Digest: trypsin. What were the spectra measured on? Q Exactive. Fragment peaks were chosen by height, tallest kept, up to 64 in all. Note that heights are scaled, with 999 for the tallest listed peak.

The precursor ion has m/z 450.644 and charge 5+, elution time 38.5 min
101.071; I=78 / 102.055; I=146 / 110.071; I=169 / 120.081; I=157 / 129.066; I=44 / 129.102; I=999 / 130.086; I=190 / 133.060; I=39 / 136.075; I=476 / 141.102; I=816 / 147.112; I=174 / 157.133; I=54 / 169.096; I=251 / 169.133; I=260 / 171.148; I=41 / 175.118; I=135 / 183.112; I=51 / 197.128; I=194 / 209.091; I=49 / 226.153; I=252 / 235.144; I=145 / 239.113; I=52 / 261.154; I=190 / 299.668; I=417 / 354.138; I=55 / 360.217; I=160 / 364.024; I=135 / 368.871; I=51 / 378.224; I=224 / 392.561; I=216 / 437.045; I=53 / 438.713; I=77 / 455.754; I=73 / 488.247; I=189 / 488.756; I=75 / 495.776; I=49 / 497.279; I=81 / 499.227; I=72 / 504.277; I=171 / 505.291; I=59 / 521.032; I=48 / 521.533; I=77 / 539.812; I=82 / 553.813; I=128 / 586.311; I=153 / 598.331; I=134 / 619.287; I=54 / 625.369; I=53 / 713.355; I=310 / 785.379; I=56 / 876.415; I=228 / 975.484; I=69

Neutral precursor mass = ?
Using (m/z − 1.00728) × 5, the mass is 2248.184 Da.

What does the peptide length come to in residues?
The peptide has 20 residues.

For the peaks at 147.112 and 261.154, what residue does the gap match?
Difference 114.042, in line with asparagine (N) (residue mass 114.043).

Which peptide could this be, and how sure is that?
APPKKPDSKEPVVYDTHVNK
How sure: 0.99

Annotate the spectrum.
y1 = 147.11, y2 = 261.15, y4 = 497.28, y5 = 598.33, y5^2 = 299.67, y6 = 713.36, y7 = 876.42, y7^2 = 438.71, y8 = 975.48, y8^2 = 488.25, y10^2 = 586.31, b2 = 169.10, y1-H2O = 129.10, y1-NH3 = 130.09, a2 = 141.10, internal-PV-CO = 169.13, internal-PV = 197.13, internal-PK = 226.15, internal-TH = 239.11, internal-DTH = 354.14, immonium E = 102.06, immonium H = 110.07, immonium Y = 136.08

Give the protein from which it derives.
Titin (Ttn, A2ASS6, Mus musculus), residues 17942 to 17961.

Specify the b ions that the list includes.
b2.